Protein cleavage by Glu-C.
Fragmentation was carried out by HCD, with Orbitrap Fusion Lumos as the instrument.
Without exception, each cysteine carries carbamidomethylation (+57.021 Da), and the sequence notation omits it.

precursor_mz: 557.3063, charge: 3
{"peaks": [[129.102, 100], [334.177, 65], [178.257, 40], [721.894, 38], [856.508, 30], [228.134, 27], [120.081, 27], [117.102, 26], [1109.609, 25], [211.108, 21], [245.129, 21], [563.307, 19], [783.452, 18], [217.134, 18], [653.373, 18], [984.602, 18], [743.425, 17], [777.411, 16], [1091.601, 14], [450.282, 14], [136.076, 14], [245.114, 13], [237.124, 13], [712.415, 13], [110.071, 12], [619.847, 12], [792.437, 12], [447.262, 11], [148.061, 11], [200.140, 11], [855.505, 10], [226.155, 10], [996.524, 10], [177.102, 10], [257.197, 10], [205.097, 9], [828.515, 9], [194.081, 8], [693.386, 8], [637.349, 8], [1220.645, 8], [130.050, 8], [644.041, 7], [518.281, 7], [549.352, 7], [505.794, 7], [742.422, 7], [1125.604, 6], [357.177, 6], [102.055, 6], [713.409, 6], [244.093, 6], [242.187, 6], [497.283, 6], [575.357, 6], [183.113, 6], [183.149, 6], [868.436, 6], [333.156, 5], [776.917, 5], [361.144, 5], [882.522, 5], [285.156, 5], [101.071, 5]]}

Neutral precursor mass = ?
Neutral mass = 3 × (m/z − 1.00728) = 1668.897 Da.

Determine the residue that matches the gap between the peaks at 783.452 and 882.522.
A gap of 99.070 fits valine (V), residue mass 99.068.

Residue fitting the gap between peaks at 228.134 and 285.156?
A difference of 57.022 is observed; it matches glycine (G), residue mass 57.021.

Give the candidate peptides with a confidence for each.
VQGFLDQVAHKLPFA (high, 99%)

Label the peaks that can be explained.
334.177 = y3, 721.894 = y13^2, 228.134 = b2, 120.081 = immonium F, 211.108 = b2-NH3, 563.307 = y10^2, 783.452 = y7, 777.411 = y14-NH3^2, 450.282 = internal-AHKL, 237.124 = y2, 712.415 = y6, 110.071 = immonium H, 619.847 = y11^2, 447.262 = y4, 200.140 = a2, 693.386 = y12^2, 505.794 = y9^2, 1125.604 = y10, 357.177 = internal-LDQ, 497.283 = y9-NH3^2, 575.357 = y5, 333.156 = internal-QGF, 776.917 = y14-H2O^2, 882.522 = y8, 285.156 = b3, 101.071 = immonium Q